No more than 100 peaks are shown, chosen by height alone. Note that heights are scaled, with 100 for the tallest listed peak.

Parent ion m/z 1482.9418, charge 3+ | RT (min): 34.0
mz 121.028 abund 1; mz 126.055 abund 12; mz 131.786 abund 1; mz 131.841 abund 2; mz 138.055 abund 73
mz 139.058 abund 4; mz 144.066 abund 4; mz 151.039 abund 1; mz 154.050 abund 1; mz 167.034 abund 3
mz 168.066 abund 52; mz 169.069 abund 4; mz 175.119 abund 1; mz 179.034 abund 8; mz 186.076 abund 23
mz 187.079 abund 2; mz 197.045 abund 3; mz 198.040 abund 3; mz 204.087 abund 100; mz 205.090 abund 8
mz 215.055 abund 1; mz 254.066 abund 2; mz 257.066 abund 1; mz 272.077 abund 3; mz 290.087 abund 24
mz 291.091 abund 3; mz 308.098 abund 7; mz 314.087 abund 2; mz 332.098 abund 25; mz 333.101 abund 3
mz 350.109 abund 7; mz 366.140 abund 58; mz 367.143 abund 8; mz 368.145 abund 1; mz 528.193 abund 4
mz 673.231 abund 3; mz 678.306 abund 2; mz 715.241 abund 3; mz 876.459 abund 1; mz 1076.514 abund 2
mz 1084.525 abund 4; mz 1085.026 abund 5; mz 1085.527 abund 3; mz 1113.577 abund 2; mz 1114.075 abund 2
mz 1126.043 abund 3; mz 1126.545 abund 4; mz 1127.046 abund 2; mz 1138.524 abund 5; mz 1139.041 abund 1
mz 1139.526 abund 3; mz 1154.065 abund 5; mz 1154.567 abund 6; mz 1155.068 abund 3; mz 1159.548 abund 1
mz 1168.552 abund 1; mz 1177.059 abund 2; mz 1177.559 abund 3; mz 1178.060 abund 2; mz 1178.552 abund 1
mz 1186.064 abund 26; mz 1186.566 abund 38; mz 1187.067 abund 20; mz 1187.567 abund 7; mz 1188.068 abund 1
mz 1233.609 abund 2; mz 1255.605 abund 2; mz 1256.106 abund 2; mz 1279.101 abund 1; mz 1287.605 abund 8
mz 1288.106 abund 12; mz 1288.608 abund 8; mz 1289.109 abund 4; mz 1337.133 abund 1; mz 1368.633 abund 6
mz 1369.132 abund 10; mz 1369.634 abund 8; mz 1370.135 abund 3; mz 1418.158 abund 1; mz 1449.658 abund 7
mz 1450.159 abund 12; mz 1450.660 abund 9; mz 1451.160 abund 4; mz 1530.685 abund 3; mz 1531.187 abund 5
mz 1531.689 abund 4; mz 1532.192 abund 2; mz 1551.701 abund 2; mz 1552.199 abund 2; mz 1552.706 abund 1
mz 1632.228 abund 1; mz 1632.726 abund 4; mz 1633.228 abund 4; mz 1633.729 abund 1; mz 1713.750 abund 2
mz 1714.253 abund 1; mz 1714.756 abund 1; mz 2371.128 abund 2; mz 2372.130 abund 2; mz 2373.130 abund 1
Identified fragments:
y1 +R 175.119
b9 876.459
b11 +M[+15.9949]D 1138.524
HexNAc fragment oxonium 138.055
HexNAc fragment oxonium 144.066
HexNAc-2H2O oxonium 168.066
HexNAc-H2O oxonium 186.076
HexNAc oxonium 204.087
NeuGc-H2O oxonium 290.087
NeuGc oxonium 308.098
HexHexNAc oxonium 366.140
Hex2HexNAc oxonium 528.193
Y0²⁺ 1084.525
Y1²⁺ 1186.064
Y2²⁺ 1287.605
Y3²⁺ 1368.633
Y4²⁺ 1449.658
Y5²⁺ 1530.685
Y1 2371.128
HexNAc fragment oxonium isotope 139.058
HexNAc-2H2O oxonium isotope 169.069
HexNAc-H2O oxonium isotope 187.079
HexNAc oxonium isotope 205.090
NeuGc-H2O oxonium isotope 291.091
HexHexNAc oxonium isotope 367.143
HexHexNAc oxonium 2nd isotope 368.145
Y0²⁺ isotope 1085.026
Y0²⁺ 2nd isotope 1085.527
b11 isotope 1139.526
Y1²⁺ isotope 1186.566
Y1²⁺ 2nd isotope 1187.067
Y1²⁺ 3rd isotope 1187.567
Y2²⁺ isotope 1288.106
Y2²⁺ 2nd isotope 1288.608
Y2²⁺ 3rd isotope 1289.109
Y3²⁺ isotope 1369.132
Y3²⁺ 2nd isotope 1369.634
Y3²⁺ 3rd isotope 1370.135
Y4²⁺ isotope 1450.159
Y4²⁺ 2nd isotope 1450.660
Y4²⁺ 3rd isotope 1451.160
Y5²⁺ isotope 1531.187
Y5²⁺ 2nd isotope 1531.689
Y5²⁺ 3rd isotope 1532.192
Y1 isotope 2372.130
Y1 2nd isotope 2373.130
Suggested sequence: YKGTAGNALM[+15.9949]DGASQLVGEN[+2277.7888]R at M+1
Match confidence: good
Modifications: oxidation on M10 and an N-glycan of composition HexNAc5Hex4NeuGc2 on N20
Elemental formula: C175H285N35O96S
Theoretical neutral mass: 4444.8216 Da
Protein: Fibrinogen beta chain (Fgb, Q8K0E8)
Position in protein: 365-385

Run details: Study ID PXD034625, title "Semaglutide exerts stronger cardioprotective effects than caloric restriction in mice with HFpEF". Material from Mus musculus was analysed. The sample: material: blood plasma. Proteins were cut into peptides with trypsin. Note that fragmentation was by HCD.